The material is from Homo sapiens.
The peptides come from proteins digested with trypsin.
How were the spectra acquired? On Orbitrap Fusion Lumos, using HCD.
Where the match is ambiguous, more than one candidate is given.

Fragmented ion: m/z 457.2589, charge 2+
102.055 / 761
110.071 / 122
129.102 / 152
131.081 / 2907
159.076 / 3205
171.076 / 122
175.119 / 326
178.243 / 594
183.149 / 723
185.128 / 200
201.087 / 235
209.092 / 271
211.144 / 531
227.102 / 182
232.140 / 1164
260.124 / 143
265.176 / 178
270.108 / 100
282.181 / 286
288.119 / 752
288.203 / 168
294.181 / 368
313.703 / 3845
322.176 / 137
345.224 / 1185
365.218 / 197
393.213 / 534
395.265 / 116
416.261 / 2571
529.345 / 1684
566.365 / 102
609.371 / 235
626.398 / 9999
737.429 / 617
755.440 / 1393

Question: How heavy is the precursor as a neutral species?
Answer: That works out to 912.503 Da: (m/z − 1.00728) × 2.

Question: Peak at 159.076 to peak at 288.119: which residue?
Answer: The match is glutamate (E): gap 129.043, residue mass 129.043.

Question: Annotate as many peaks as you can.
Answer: 175.119 y1; 232.140 y2; 345.224 y3; 416.261 y4; 529.345 y5; 265.176 y5++; 626.398 y6; 313.703 y6++; 755.440 y7; 159.076 b2; 288.119 b3; 609.371 y6-NH3; 737.429 y7-H2O; 270.108 b3-H2O; 131.081 a2; 260.124 a3; 183.149 PL-CO internal; 185.128 LA internal; 201.087 AE internal; 209.092 EP-H2O internal; 211.144 PL internal; 227.102 EP internal; 282.181 PLA internal; 395.265 PLAL internal; 102.055 immonium E

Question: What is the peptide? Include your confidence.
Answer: SAEPLALGR, probability 99%

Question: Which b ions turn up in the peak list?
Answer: b2 and b3.

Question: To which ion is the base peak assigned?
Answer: m/z 626.398: y6, the last 6 residues (PLALGR), charge 1+.

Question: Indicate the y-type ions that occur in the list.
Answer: y1, y2, y3, y4, y5, y6 and y7.

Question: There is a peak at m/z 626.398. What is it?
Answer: It is y6 at m/z 626.398: the last 6 residues (PLALGR), charge 1+.